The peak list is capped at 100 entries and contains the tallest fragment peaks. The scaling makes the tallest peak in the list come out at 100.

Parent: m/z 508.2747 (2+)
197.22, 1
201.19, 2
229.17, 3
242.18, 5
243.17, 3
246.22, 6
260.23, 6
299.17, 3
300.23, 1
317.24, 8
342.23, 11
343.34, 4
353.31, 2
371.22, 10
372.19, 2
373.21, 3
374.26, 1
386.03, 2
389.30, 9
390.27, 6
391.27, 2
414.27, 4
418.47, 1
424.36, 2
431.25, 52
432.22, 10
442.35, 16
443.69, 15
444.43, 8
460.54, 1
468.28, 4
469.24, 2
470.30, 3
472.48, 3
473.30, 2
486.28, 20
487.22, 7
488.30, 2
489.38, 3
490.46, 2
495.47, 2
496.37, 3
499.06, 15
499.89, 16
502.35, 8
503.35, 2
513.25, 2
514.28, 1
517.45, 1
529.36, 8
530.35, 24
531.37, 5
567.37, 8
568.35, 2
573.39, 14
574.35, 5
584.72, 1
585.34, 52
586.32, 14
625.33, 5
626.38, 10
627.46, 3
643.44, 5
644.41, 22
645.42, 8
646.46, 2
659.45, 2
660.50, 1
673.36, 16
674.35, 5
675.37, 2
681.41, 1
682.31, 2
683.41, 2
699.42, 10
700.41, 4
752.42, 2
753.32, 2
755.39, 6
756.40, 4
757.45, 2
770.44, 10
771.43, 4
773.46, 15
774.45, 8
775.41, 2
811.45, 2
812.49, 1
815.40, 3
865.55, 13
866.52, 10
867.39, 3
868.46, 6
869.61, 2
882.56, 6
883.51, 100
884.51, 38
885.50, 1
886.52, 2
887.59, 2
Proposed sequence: TVGDIVNALN
ID confidence: 0.99
Alternative assignments: none
Elemental formula: C43H74N12O16 | Mass error: +0.3 ppm | Cleavages seen: 7 of 9 | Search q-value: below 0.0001 | Source protein: Acyl carrier protein (acpP, A0AAC9QW15) | Protein positions: 65-74 | Organism: Eubacterium limosum
Peak labels: [(201.19, "b2"), (229.17, "y2-NH3"), (246.22, "y2"), (299.17, "y3-H2O"), (317.24, "y3"), (373.21, "b4"), (414.27, "y4-NH3"), (431.25, "y4"), (432.22, "y4 13C"), (468.28, "b5-H2O"), (486.28, "b5"), (487.22, "b5 13C"), (513.25, "y5-NH3"), (530.35, "y5"), (531.37, "y5 13C"), (567.37, "b6-H2O"), (568.35, "b6-H2O 13C"), (585.34, "b6"), (586.32, "b6 13C"), (626.38, "y6-NH3"), (627.46, "y6-NH3 13C"), (643.44, "y6"), (682.31, "b7-NH3"), (699.42, "b7"), (700.41, "b7 13C"), (752.42, "b8-H2O"), (753.32, "b8-NH3"), (770.44, "b8"), (771.43, "b8 13C"), (815.40, "y8"), (865.55, "b9-H2O"), (883.51, "b9"), (884.51, "b9 13C")]

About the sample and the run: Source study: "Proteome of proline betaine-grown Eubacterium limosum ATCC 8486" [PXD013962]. Sample organism: Eubacterium limosum. The sample: strain: ATCC 8486; material: cells; medium: defined medium with 50 mM proline betaine; treatment: growth substrate proline betaine. For digestion, trypsin was used. The experiment used Orbitrap Fusion as its mass spectrometer. Fragment m/z values are accurate only to about 0.5.